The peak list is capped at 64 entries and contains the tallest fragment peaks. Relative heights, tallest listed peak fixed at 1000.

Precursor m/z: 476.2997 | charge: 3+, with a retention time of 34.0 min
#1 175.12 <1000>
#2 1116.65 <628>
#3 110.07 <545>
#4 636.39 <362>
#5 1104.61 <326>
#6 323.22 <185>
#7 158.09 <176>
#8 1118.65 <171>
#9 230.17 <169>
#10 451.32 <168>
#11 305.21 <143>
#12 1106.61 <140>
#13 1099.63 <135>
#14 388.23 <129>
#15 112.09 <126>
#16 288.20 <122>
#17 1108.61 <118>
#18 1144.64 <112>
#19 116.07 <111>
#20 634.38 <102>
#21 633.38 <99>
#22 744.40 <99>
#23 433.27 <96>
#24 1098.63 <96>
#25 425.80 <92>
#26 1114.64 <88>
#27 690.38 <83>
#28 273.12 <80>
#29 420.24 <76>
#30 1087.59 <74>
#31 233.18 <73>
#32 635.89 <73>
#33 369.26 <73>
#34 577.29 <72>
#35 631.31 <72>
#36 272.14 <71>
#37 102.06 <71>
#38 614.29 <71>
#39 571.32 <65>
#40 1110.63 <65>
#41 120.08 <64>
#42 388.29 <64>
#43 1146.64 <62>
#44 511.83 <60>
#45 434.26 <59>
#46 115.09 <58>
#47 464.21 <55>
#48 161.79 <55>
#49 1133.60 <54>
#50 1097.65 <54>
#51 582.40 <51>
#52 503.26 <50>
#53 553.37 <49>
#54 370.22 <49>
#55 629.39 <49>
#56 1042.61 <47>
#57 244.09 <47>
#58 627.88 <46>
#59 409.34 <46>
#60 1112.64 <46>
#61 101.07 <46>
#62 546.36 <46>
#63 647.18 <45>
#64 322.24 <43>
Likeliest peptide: (+304.21)-K(+304.21)IISSDR
Match probability: 0.90
Modified residues: a TMTpro tag on the N-terminus and a TMTpro tag on K1
Formula: C50[13C]14H113N13[15N]4O18
Precursor mass error: -2.0 ppm
Bonds covered: 4 of 6
Observed mass: 1425.877 Da
Residues whose order the peaks leave open: S4-D6
Ions assigned:
#1 175.12 <1000> (y1)
#2 1116.65 <628> (?)
#3 110.07 <545> (?)
#4 636.39 <362> (?)
#5 1104.61 <326> (?)
#6 323.22 <185> (?)
#7 158.09 <176> (y1-17)
#8 1118.65 <171> (?)
#9 230.17 <169> (?)
#10 451.32 <168> (?)
#11 305.21 <143> (whole tag)
#12 1106.61 <140> (?)
#13 1099.63 <135> (?)
#14 388.23 <129> (?)
#15 112.09 <126> (imm. R-17)
#16 288.20 <122> (?)
#17 1108.61 <118> (?)
#18 1144.64 <112> (?)
#19 116.07 <111> (?)
#20 634.38 <102> (?)
#21 633.38 <99> (?)
#22 744.40 <99> (?)
#23 433.27 <96> (?)
#24 1098.63 <96> (?)
#25 425.80 <92> (b2(2+))
#26 1114.64 <88> (?)
#27 690.38 <83> (y6)
#28 273.12 <80> (y2-17)
#29 420.24 <76> (?)
#30 1087.59 <74> (?)
#31 233.18 <73> (?)
#32 635.89 <73> (?)
#33 369.26 <73> (b1(2+))
#34 577.29 <72> (y5)
#35 631.31 <72> (?)
#36 272.14 <71> (y2-18)
#37 102.06 <71> (?)
#38 614.29 <71> (?)
#39 571.32 <65> (?)
#40 1110.63 <65> (?)
#41 120.08 <64> (?)
#42 388.29 <64> (?)
#43 1146.64 <62> (?)
#44 511.83 <60> (?)
#45 434.26 <59> (?)
#46 115.09 <58> (?)
#47 464.21 <55> (y4)
#48 161.79 <55> (?)
#49 1133.60 <54> (?)
#50 1097.65 <54> (?)
#51 582.40 <51> (?)
#52 503.26 <50> (?)
#53 553.37 <49> (?)
#54 370.22 <49> (?)
#55 629.39 <49> (?)
#56 1042.61 <47> (?)
#57 244.09 <47> (?)
#58 627.88 <46> (?)
#59 409.34 <46> (?)
#60 1112.64 <46> (?)
#61 101.07 <46> (?)
#62 546.36 <46> (?)
#63 647.18 <45> (?)
#64 322.24 <43> (?)

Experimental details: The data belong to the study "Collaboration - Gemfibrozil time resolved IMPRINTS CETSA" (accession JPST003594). The sample derives from Homo sapiens. Sample details: strain: PC3; fraction: 18. enzyme=trypsin. Data were collected with HCD fragmentation on Q Exactive.